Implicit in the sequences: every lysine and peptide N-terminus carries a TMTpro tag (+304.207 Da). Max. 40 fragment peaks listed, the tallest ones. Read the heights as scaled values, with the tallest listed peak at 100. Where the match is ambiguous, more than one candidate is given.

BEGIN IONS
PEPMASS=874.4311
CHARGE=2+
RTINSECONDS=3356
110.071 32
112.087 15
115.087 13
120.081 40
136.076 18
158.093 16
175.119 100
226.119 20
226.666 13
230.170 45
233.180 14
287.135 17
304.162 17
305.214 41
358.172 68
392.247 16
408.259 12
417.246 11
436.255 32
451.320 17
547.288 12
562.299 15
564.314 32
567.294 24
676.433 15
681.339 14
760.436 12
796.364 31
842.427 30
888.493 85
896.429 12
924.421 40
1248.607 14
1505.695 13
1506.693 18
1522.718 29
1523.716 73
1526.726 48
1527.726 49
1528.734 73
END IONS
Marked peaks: y1 at 175.119, y2 at 304.162, y3 at 417.246, y4 at 564.314, b1 at 436.255, b2 at 567.294, b3 at 681.339, b4 at 796.364, b5 at 924.421, y1-NH3 at 158.093, y2-NH3 at 287.135, y4-NH3 at 547.288, y6-CH4SO at 760.436, y7-CH4SO at 888.493, y10-CH4SO at 1248.607, a1 at 408.259, a5 at 896.429, precursor-CH4SO++ at 842.427, Imm-R-NH3 at 112.087, Imm-F at 120.081, tag ion at 305.214
Call: MMNDQLM(ox)FLER (prob. 0.99)
Elemental formula: C68[13C]7H123N17[15N]2O22S3
Precursor mass error: +2.8 ppm
Explained intensity: 51%

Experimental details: The analysed material came from Homo sapiens. Sample details: strain: LNCaP; material: nuclear lysate. Protein digestion was performed with trypsin. The measurements used Orbitrap Exploris 480 as the mass spectrometer and HCD for fragmentation.